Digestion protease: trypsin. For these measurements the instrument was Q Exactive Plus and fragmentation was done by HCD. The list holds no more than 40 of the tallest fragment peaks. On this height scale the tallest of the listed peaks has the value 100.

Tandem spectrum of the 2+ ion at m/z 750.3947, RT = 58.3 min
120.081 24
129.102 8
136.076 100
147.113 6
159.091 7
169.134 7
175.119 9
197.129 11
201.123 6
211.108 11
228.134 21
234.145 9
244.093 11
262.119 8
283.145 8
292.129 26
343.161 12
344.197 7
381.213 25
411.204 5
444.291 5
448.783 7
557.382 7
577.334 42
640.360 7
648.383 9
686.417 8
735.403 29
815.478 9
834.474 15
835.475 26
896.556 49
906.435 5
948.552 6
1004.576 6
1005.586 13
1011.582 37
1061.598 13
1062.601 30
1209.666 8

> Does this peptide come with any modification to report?
Nope.

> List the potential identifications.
{"AGYFGGLVSAPVFSK": 0.99}

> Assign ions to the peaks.
147.113 (y1) | 234.145 (y2) | 381.213 (y3) | 577.334 (y5) | 735.403 (y7) | 834.474 (y8) | 1004.576 (y10) | 1061.598 (y11) | 292.129 (b3) | 129.102 (y1-H2O) | 169.134 (PV-CO internal) | 197.129 (PV internal) | 228.134 (GGL internal) | 262.119 (FGG internal) | 344.197 (PVF internal) | 120.081 (Imm-F) | 136.076 (Imm-Y)

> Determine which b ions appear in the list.
b3.

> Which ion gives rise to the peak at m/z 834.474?
The ion at m/z 834.474 is y8, corresponding to the last 8 residues (VSAPVFSK), charge 1+.